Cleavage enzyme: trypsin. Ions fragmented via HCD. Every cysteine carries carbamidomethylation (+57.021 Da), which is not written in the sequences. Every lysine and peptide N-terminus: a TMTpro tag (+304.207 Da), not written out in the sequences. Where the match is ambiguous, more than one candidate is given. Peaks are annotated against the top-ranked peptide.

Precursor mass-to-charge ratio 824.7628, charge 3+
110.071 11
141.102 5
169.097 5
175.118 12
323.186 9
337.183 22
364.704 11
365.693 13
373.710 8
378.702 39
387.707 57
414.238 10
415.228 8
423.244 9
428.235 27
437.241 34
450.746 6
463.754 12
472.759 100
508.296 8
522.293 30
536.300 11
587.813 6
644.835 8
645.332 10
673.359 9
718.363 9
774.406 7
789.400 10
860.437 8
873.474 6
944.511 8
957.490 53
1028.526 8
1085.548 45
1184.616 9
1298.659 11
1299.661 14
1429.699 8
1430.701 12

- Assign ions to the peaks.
  110.071 = imm(H) | 141.102 = int AP-CO | 169.097 = int AP | 175.118 = y1 | 337.183 = b4++ | 378.702 = b5-H2O++ | 387.707 = b5++ | 428.235 = b6-H2O++ | 437.241 = b6++ | 463.754 = b7-H2O++ | 472.759 = b7++ | 522.293 = b8++ | 536.300 = b3 | 587.813 = b9++ | 644.835 = b10++ | 645.332 = b10++ isotope | 673.359 = b4 | 718.363 = y7 | 774.406 = b5 | 789.400 = y8 | 860.437 = y9 | 873.474 = b6 | 944.511 = b7 | 957.490 = y10 | 1028.526 = y11 | 1085.548 = y12 | 1184.616 = y13 | 1298.659 = y14 | 1299.661 = y14 isotope | 1429.699 = y15 | 1430.701 = y15 isotope

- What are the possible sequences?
  SGSHTVAVMNVGAPAAGMNAAVR
How sure: almost certain
Runners-up: none close

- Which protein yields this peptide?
  ATP-dependent 6-phosphofructokinase, muscle type (PFKM, P08237), residues 398 to 420.

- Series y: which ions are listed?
  y1, y7, y8, y9, y10, y11, y12, y13, y14 and y15.

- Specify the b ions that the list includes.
  b3, b4, b5, b6, b7, b8, b9 and b10.